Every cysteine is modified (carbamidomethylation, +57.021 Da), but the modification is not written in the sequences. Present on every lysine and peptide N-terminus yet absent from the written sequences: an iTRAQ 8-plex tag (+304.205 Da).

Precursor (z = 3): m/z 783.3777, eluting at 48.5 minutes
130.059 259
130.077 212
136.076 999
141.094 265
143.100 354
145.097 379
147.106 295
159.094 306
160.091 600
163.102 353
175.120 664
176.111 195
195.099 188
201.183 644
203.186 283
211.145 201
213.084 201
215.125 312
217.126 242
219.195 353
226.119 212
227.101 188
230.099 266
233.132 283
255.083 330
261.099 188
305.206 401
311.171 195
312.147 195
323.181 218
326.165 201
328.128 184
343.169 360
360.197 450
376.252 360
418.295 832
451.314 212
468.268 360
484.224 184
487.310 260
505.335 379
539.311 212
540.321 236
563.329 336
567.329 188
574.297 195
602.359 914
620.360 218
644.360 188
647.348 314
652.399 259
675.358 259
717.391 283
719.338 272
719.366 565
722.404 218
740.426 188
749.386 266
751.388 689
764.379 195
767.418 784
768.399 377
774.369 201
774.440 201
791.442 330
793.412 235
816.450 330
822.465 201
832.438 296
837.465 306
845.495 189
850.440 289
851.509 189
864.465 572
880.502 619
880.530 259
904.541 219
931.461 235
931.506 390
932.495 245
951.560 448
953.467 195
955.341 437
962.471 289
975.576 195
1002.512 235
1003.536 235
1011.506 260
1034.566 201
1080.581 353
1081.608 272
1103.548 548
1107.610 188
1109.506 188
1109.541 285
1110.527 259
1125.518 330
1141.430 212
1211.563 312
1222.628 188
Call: GQNDLM[+15.9949]GTAEDFADQFLR (probable, 90%)
Mods: oxidation on M6 | Monoisotopic mass: 2347.1057 Da | Mass error: +2.4 ppm | Matched intensity: 9% | Cleavages seen: 7 of 17 | From protein: Surfeit locus protein 4 (Surf4, Q64310) | Protein positions: 2-19 | Species: Mus musculus | Neutral mass: 2347.111 Da | Order not fixed by the main ion series: G1-D4, M6-T8, A9-E10, D11-F12, A13-D14, Q15-L17
Assignments: 175.120: y1 +R | 563.329: y4 +QFL | 749.386: y6 +AD | 1011.506: y8 +DF | 1211.563: y10 +AE | 719.366: b4 | 832.438: b5 +L | 962.471: b6-NH3

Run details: The sample analysed here came from Mus musculus. Sample conditions: material: cultured fibroblast cells; time: 24 h treatment; medium: DMEM with 10% fetal bovine serum; mixed in run: normal NIH-3T3 and Ras-transformed NIH-3T3 cells treated with vehicle (DMSO), geldanamycin, PU-H71 or pochoxime A. The digestion used trypsin. Data acquired on TripleTOF 5600.